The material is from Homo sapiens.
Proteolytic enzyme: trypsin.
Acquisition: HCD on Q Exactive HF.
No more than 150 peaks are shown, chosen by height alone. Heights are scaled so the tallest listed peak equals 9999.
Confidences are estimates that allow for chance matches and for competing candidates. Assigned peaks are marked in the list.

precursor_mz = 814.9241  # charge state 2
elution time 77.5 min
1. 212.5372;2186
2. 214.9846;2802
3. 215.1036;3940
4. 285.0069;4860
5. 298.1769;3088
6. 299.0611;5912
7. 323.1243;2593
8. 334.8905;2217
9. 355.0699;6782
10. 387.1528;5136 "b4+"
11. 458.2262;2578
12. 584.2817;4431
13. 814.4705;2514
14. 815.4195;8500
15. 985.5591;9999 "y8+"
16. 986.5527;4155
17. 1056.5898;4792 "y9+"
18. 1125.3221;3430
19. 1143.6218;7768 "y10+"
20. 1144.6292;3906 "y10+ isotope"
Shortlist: {"GDVDVSAPK[Lactyl]LEGELK": "25%", "GDVDVSAPKLEGELK[Lactyl]": "15%", "something else": "60%"}
Measured neutral mass: 1627.834 Da